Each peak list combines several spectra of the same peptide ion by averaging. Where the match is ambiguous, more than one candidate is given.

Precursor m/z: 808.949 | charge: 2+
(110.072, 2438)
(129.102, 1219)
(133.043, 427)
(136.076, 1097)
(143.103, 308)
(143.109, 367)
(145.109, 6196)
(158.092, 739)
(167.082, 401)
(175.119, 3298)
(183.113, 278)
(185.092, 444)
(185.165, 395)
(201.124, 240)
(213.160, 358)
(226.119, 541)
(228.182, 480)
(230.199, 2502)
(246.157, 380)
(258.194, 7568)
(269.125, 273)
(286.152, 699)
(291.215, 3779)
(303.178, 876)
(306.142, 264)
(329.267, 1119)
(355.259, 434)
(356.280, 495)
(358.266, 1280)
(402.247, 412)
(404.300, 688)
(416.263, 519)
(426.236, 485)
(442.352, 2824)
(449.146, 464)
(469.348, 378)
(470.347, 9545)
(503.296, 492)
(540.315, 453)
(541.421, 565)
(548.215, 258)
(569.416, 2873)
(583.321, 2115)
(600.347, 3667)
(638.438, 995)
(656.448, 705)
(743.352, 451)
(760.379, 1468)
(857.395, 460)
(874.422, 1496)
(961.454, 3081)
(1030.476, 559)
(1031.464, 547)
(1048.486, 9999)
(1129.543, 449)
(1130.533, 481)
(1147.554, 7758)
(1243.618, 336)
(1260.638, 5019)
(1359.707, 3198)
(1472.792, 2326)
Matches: {"(+144.10)-LVIVSSNC(+57.02)PSIQR": 0.99}
Formula: C66[13C]3H121N20[15N]O21S; Cleavages seen: 12 of 12; Order not shown by the fragments: none
Fragment annotation:
mz,ion
175.119,y1
303.178,y2
416.263,y3
503.296,y4
600.347,y5
760.379,y6
874.422,y7
961.454,y8
1048.486,y9
1147.554,y10
1260.638,y11
1359.707,y12
258.194,b1
470.347,b3
569.416,b4
656.448,b5
158.092,y1-NH3
286.152,y2-NH3
583.321,y5-NH3
743.352,y6-NH3
857.395,y7-NH3
1030.476,y9-H2O
1031.464,y9-NH3
1129.543,y10-H2O
1130.533,y10-NH3
1243.618,y11-NH3
638.438,b5-H2O
230.199,a1
329.267,a2
442.352,a3
541.421,a4
167.082,int PS-H2O
183.113,int SI-H2O
185.092,int PS
185.165,int VI-CO
201.124,int SI
213.160,int VI
426.236,int PSIQ
449.146,int SSNC(+57.02)
133.043,immonium C(cam)
145.109,whole tag

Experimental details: Species: Plasmodium falciparum. Note that fragmentation was by HCD.